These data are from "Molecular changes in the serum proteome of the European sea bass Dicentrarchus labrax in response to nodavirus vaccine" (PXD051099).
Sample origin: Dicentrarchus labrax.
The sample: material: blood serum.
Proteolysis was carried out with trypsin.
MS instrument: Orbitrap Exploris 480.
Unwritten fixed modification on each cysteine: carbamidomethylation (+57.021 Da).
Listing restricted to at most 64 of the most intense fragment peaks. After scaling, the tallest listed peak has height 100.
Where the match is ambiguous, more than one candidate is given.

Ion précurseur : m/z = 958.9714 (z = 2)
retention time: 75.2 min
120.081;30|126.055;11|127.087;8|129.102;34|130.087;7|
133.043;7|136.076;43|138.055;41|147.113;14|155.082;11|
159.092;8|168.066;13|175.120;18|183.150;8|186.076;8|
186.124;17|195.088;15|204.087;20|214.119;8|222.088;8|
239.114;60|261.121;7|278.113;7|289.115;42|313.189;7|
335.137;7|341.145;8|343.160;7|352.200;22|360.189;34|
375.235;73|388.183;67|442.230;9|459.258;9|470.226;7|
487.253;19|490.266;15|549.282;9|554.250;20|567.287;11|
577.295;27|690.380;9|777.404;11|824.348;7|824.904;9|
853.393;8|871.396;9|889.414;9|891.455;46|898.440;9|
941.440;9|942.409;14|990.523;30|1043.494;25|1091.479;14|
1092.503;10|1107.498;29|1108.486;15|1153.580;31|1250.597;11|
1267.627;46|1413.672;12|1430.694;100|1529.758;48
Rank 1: SSNVVYNYVNSISN(+0.98)SLR 99%
Modified residues: deamidation on N14
Elemental formula: C82H129N23O30
Precursor mass error: +0.4 ppm
Organism: Dicentrarchus labrax
Measured neutral mass: 1915.928 Da
Order not fixed by the main ion series: S1-N3, S15-L16
Peak identities: 1430.694 y(12) | 375.235 y(3) | 388.183 b(4) | 1529.758 y(13) | 891.455 y(8) | 1267.627 y(11) | 136.076 Imm-Y | 289.115 b(3) | 360.189 a(4) | 1153.580 y(10) | 990.523 y(9) | 577.295 y(5) | 487.253 b(5) | 175.120 y(1) | 186.124 internal NV-CO | 490.266 y(4) | 1413.672 y(12)-NH3 | 1250.597 y(11)-NH3 | 777.404 y(7) | 690.380 y(6) | 459.258 a(5) | 214.119 internal NV | 470.226 b(5)-NH3 | 278.113 internal YN | 313.189 internal NVV | 261.121 a(3)